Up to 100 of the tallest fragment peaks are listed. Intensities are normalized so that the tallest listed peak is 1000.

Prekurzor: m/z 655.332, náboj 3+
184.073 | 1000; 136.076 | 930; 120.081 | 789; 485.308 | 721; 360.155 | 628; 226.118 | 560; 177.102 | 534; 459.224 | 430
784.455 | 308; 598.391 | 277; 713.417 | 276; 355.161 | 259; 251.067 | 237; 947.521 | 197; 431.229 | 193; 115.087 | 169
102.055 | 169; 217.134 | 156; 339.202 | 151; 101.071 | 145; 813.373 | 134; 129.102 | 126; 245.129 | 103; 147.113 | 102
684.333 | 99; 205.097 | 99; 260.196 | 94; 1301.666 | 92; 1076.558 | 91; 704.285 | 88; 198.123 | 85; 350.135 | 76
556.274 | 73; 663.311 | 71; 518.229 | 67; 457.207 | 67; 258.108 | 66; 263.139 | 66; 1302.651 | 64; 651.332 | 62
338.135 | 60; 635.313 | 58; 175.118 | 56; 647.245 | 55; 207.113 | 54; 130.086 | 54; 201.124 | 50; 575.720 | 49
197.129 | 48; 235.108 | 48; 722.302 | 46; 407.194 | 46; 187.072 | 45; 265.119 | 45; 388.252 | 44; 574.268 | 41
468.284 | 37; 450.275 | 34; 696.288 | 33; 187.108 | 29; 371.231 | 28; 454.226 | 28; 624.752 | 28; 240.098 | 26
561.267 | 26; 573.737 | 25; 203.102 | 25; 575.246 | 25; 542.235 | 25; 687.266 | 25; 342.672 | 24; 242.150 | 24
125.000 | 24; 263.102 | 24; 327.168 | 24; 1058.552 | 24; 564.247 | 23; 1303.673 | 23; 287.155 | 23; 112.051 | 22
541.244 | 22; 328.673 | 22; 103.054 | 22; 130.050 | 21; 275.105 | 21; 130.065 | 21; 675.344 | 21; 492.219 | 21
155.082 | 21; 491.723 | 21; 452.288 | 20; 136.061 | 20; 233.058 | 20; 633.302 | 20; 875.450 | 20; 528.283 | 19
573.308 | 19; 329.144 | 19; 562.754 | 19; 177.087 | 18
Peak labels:
m/z 147.113: y1 +K
m/z 260.196: y2 +L
m/z 388.252: y3 +Q
m/z 485.308: y4 +P
m/z 598.391: y5 +L
m/z 713.417: y6 +D
m/z 784.455: y7 +A
m/z 947.521: y8 +Y
m/z 1076.558: y9 +E
m/z 1301.666: y11 +PQ
m/z 651.332: y11^2+
m/z 205.097: b2 +GF
m/z 564.247: b5 +PFD
m/z 663.311: b6 +V
m/z 129.102: y1-H2O
m/z 130.086: y1-NH3
m/z 371.231: y3-NH3
m/z 468.284: y4-NH3
m/z 1058.552: y9-H2O
m/z 177.102: a2
m/z 635.313: a6
m/z 187.072: int(AD)
m/z 197.129: int(VP)
m/z 198.123: int(PQ-CO)
m/z 207.113: int(YA-CO)
m/z 217.134: int(FP-CO)
m/z 226.118: int(PQ)
m/z 235.108: int(YA)
m/z 240.098: int(QE-H2O)
m/z 242.150: int(QL)
m/z 245.129: int(FP)
m/z 258.108: int(QE)
m/z 263.102: int(FD)
m/z 339.202: int(LPQ)
m/z 350.135: int(YAD)
m/z 355.161: int(PQE)
m/z 360.155: int(PFD)
m/z 452.288: int(LPQL)
m/z 454.226: int(VPQE)
m/z 459.224: int(PFDV)
m/z 556.274: int(PFDVP)
m/z 684.333: int(PFDVPQ)
m/z 704.285: int(PQEYAD)
m/z 101.071: immonium Q
m/z 102.055: immonium E
m/z 120.081: immonium F
m/z 136.076: immonium Y
Possible identities:
- GFPFDVPQEYADLPQLK (99%)
Intensity explained: 72%
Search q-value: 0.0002
From protein: peptidylprolyl isomerase (D9Q98_005486, A0A9D4TM31)
Neutral mass: 1962.974 Da
Residues whose order the peaks leave open: G1-F2, P3-D5, P7-Q8

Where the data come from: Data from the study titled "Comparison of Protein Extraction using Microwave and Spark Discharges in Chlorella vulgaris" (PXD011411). The sample was sourced from Chlorella vulgaris. The sample: material: whole cells; treatment: spark discharge; extract: pellet; time: directly processed. Digestion enzyme: trypsin. Fragment spectra were generated by HCD and measured on Q Exactive.